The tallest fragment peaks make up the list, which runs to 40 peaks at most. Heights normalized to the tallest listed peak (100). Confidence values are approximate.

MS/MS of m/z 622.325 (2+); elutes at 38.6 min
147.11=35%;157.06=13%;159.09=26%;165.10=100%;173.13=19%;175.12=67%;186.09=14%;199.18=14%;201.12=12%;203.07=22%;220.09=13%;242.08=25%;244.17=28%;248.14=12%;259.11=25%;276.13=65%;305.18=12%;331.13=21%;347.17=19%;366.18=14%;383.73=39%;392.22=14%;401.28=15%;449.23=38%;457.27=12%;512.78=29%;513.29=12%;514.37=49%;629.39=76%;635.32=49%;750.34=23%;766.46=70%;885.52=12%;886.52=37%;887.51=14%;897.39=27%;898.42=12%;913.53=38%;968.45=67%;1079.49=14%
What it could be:
1. SDQFHDILIR 0.99
Mods: none; Calculated monoisotopic mass: 1242.6357 Da; Backbone bonds with an ion: 7 of 9; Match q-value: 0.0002; From protein: Programmed cell death protein 6 (PDCD6, O75340); Protein's organism: Homo sapiens; Order taken from the database: S1-D2
Matched peaks:
| m/z | ion |
|---|---|
| 175.12 | y(1) |
| 203.07 | b(2) |
| 331.13 | b(3) |
| 366.18 | internal HDI |
| 383.73 | y(6)++ |
| 401.28 | y(3) |
| 457.27 | y(7)++ |
| 512.78 | y(8)-NH3++ |
| 514.37 | y(4) |
| 629.39 | y(5) |
| 766.46 | y(6) |
| 913.53 | y(7) |

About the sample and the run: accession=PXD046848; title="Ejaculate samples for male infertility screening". Source organism: Homo sapiens. Sample details: material: seminal plasma; clinical group: healthy normozoospermic fertile. The protease here was trypsin. Instrument | Q Exactive HF.